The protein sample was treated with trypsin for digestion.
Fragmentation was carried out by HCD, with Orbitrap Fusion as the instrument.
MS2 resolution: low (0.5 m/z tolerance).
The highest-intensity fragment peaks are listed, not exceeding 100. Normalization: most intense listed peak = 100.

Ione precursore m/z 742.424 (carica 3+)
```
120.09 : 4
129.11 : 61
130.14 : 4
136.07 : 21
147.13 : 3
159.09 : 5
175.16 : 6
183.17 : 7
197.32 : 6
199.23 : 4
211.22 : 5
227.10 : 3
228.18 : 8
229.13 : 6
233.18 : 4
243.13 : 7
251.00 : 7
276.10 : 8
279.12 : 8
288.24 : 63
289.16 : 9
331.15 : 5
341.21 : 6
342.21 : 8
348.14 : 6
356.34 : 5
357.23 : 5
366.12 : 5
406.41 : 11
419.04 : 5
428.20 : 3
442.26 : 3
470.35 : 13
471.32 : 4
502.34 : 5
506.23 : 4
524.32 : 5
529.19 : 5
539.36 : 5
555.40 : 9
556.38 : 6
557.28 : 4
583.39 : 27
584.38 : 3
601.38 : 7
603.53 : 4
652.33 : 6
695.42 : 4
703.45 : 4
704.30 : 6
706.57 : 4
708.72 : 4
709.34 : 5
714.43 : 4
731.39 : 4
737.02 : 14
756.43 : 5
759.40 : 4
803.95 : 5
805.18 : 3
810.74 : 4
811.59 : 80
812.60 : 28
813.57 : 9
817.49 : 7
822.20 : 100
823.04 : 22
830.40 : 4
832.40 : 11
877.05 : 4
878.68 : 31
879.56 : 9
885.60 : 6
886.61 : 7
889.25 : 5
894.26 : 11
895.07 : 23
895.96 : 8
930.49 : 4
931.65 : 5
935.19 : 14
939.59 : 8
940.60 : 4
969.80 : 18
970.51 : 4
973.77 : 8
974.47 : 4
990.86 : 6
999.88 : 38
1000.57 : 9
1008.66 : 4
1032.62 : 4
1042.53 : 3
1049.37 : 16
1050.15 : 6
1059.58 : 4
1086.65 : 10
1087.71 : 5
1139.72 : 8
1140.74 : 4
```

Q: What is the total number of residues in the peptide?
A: Residue count: 19.

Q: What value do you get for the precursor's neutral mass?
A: The calculation (m/z − 1.00728) × 3 returns 2224.250 Da.

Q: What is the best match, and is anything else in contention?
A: KVELLPENSEFKPIVVDLR - firm, 99%

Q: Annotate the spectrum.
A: 120.09 imm F, 175.16 y1, 211.22 b2-NH3, 228.18 b2, 288.24 y2, 357.23 b3, 406.41 y7^2, 470.35 b4, 471.32 b4 isotope, 502.34 y4, 555.40 a5, 583.39 b5, 601.38 y5, 714.43 y6, 756.43 b13^2, 811.59 y7, 812.60 y7 isotope, 822.20 y14^2, 878.68 y15^2, 935.19 y16^2, 939.59 y8, 940.60 y8 isotope, 969.80 b17^2, 999.88 y17^2, 1049.37 y18^2, 1086.65 y9, 1087.71 y9 isotope, 1139.72 b10, 1140.74 b10 isotope

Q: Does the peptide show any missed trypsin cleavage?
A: 1 (after K1).

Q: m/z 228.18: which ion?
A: m/z: 228.18 | Ion: b2 | Description: the first 2 residues (KV), charge 1+

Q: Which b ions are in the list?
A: b2, b3, b4, b5, b10, b13 and b17.

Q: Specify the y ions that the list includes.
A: y1, y2, y4, y5, y6, y7, y8, y9, y14, y15, y16, y17 and y18.